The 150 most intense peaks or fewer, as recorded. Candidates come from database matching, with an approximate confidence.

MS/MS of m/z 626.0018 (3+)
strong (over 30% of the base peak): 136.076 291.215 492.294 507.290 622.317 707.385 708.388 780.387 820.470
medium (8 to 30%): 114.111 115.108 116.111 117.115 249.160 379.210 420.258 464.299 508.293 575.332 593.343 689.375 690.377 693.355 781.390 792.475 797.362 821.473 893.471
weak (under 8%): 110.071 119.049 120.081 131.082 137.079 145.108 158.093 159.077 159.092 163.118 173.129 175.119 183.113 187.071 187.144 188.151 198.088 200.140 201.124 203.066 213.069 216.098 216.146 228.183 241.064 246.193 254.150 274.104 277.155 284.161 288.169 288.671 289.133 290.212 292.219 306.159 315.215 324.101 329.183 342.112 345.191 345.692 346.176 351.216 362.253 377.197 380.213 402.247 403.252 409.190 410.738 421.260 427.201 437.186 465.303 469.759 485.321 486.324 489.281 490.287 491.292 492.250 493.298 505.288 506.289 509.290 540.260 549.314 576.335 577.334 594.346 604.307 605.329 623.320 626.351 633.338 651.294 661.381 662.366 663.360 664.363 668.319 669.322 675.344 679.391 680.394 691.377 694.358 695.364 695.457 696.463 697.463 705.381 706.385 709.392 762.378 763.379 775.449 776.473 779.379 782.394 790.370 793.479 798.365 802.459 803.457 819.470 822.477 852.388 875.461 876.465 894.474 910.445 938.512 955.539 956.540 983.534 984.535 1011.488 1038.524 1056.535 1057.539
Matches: {"(itraq4)-AYLTNLYLSADSEK(itraq4)": "99%"}
Modified residues: an iTRAQ 4-plex tag on the N-terminus and an iTRAQ 4-plex tag on K14
Calculated mass: 1874.9869 Da
Bond coverage: 13 of 13
Source protein: Cytosolic 5'-nucleotidase 1B (Nt5c1b, Q91YE9)
Neutral mass: 1874.984 Da
Peak identities:
mz,ion
114.111,reporter
115.108,reporter
116.111,reporter
117.115,reporter
131.082,SA-CO internal
136.076,immonium Y
137.079,immonium Y isotope
145.108,whole tag
159.077,SA internal
173.129,LS-CO internal
183.113,LS-H2O internal
187.071,AD internal
188.151,a1
198.088,TN-H2O internal
201.124,LS internal
203.066,DS internal
216.098,TN internal
216.146,b1
249.160,YL-CO internal
254.150,y3++
274.104,SAD internal
277.155,YL internal
291.215,y1
292.219,y1 isotope
329.183,LTN internal
351.216,a2
379.210,b2
380.213,b2 isotope
402.247,y2-H2O
403.252,y2-H2O isotope
420.258,y2
421.260,y2 isotope
464.299,a3
465.303,a3 isotope
489.281,y3-H2O
490.287,y3-H2O isotope
492.294,b3
493.298,b3 isotope
507.290,y3
508.293,y3 isotope
575.332,b4-H2O
576.335,b4-H2O isotope
577.334,b4-H2O 2nd isotope
593.343,b4
594.346,b4 isotope
604.307,y4-H2O
622.317,y4
623.320,y4 isotope
675.344,y5-H2O
679.391,a5
680.394,a5 isotope
689.375,b5-H2O
690.377,b5-H2O isotope
691.377,b5-H2O 2nd isotope
693.355,y5
694.358,y5 isotope
695.364,y5 2nd isotope
707.385,b5
708.388,b5 isotope
709.392,b5 2nd isotope
762.378,y6-H2O
763.379,y6-H2O isotope
780.387,y6
781.390,y6 isotope
782.394,y6 2nd isotope
792.475,a6
793.479,a6 isotope
802.459,b6-H2O
803.457,b6-H2O isotope
820.470,b6
821.473,b6 isotope
822.477,b6 2nd isotope
875.461,y7-H2O
876.465,y7-H2O isotope
893.471,y7
894.474,y7 isotope
955.539,a7
956.540,a7 isotope
983.534,b7
984.535,b7 isotope
1038.524,y8-H2O
1056.535,y8
1057.539,y8 isotope

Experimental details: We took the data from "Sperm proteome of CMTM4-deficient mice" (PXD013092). The analysed material came from Mus musculus. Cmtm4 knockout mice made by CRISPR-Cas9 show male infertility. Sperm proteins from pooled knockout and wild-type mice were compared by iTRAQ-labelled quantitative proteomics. Sample conditions: material: sperm; itraq mix: Cmtm4 knockout and wild type. Protein cleavage by trypsin. Measured on Q Exactive.